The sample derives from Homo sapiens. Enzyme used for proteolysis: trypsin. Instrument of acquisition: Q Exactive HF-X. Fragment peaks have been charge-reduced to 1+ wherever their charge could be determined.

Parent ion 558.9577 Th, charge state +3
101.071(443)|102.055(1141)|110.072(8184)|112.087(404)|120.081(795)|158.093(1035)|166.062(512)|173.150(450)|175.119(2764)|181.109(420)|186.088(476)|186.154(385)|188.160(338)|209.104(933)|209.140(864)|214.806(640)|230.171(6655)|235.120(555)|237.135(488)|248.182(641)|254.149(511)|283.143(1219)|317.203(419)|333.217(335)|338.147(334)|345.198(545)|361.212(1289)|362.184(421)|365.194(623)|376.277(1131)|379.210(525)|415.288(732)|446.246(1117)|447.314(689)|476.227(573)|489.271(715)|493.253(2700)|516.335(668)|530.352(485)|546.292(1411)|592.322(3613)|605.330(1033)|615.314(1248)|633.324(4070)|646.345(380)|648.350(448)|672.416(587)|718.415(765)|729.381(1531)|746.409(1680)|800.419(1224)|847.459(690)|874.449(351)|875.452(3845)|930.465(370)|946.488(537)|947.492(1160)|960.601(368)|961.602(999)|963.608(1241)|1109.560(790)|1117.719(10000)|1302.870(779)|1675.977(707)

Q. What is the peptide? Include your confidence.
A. (+229.16)-MQGSLEAHVNGFR
ID confidence: 0.99
Could also be: nothing close

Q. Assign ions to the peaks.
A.
mz,ion
110.072,imm H
230.171,tag ion
633.324,b(4)
875.452,b(6)
592.322,y(5)
175.119,y(1)
493.253,y(4)
746.409,b(5)
729.381,y(6)
546.292,b(3)
361.212,b(1)
615.314,b(4)-H2O
800.419,y(7)
102.055,imm E
158.093,y(1)-NH3
605.330,a(4)
209.104,int. AH
209.140,int. HV-CO
120.081,imm F
718.415,a(5)
489.271,b(2)
847.459,a(6)
365.194,y(6)++
476.227,y(4)-NH3
946.488,b(7)
379.210,y(3)
237.135,int. HV
186.088,int. QG
101.071,imm Q
362.184,y(3)-NH3
181.109,int. AH-CO
112.087,imm R-NH3
333.217,a(1)
338.147,int. EAH